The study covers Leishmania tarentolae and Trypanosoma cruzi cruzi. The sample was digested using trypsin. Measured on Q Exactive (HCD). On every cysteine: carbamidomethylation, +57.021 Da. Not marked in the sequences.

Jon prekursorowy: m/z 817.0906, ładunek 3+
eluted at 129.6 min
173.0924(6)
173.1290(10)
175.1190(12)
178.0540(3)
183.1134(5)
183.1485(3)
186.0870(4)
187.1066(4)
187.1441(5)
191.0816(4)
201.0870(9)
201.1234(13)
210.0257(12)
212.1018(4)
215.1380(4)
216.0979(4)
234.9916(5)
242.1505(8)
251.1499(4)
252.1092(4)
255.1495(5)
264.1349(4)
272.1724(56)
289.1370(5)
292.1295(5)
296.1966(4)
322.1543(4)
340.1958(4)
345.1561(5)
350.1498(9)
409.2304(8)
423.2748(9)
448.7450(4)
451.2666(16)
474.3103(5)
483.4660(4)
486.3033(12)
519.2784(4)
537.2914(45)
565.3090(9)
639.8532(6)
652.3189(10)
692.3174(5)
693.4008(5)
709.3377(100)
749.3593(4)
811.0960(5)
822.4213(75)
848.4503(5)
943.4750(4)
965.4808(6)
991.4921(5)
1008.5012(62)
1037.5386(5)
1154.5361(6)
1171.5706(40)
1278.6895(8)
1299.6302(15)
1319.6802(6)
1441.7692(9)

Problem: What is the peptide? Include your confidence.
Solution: ISLHNKWGTLQYWLGDQHPR
Conf.: 99%

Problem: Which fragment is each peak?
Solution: {"y6": 709.34, "y7": 822.42, "y8": 1008.50, "y2": 272.17, "y4": 537.29, "y9": 1171.57, "b4": 451.27, "y10": 1299.63, "b2": 201.12, "y1": 175.12, "a2": 173.13, "y5": 652.32, "b5": 565.31, "int YW": 350.15, "a4": 423.27, "b12": 1441.77, "b11": 1278.69, "int LQ": 242.15, "y3": 409.23, "y9-NH3": 1154.54, "b11++": 639.85, "b6": 693.40, "int QY": 292.13, "int WGT": 345.16, "int TL-CO": 187.14, "b2-H2O": 183.11, "precursor-H2O+++": 811.10, "b9": 1037.54, "y6-NH3": 692.32, "y2-NH3": 255.15, "y8-NH3": 991.49, "int LH": 251.15, "b3-H2O": 296.20, "int YW-CO": 322.15, "int QY-CO": 264.13, "int HN": 252.11, "b9++": 519.28, "int TL": 215.14}

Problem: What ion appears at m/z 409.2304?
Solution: You are looking at y3 at m/z 409.2304, which corresponds to the last 3 residues (HPR), charge 1+.